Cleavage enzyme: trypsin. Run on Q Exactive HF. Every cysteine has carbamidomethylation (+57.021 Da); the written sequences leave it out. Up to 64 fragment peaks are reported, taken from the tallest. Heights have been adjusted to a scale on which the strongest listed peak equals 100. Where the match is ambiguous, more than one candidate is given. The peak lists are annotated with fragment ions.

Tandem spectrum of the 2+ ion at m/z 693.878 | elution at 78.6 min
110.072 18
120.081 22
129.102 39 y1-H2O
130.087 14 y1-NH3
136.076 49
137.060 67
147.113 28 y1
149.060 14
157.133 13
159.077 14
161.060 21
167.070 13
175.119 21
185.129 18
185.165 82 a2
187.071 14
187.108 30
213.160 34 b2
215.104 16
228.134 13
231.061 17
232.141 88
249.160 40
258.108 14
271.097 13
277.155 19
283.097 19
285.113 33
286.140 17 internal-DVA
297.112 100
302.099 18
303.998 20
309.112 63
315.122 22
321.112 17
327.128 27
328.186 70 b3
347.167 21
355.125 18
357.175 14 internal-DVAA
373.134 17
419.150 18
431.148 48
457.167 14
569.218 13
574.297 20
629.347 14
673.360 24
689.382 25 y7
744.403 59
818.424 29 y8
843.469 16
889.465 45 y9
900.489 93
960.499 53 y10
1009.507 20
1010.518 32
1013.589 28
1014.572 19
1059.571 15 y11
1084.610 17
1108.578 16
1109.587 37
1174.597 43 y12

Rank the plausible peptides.
LVDVAAESGADIVK
Chance of being right: 99%